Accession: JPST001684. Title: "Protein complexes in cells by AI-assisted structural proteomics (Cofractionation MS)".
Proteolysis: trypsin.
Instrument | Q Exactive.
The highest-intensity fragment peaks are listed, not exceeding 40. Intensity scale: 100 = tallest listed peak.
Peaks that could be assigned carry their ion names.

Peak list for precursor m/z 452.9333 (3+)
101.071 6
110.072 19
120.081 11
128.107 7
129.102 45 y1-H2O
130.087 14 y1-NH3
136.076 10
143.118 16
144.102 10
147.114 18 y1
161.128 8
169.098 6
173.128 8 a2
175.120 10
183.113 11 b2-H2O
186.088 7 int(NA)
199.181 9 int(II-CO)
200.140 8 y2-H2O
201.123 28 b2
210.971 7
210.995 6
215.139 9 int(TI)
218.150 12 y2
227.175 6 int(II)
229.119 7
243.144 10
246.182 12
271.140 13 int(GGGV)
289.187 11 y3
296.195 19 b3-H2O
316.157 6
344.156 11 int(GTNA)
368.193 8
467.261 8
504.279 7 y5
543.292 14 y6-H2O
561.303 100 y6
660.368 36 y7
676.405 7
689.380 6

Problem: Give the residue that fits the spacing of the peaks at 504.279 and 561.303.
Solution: Gap: 57.024 | Match: glycine (G) | Residue mass: 57.021

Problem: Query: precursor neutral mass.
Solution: Neutral mass: 1355.778 Da; formula: (m/z − 1.00728) × 3.

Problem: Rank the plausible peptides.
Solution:
1. VTIIGGGVVGTNAAK, probability 99%

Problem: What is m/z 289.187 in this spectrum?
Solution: The ion at m/z 289.187 is y3, corresponding to the last 3 residues (AAK), charge 1+.

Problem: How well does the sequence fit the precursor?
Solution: Error +0.6 ppm vs. calculated m/z 452.9330.

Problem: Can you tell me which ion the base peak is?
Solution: m/z 561.303 is identified as y6, representing the last 6 residues (GTNAAK), charge 1+.

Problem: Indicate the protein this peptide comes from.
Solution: Alanine dehydrogenase (ald, Q08352), residues 169 to 183.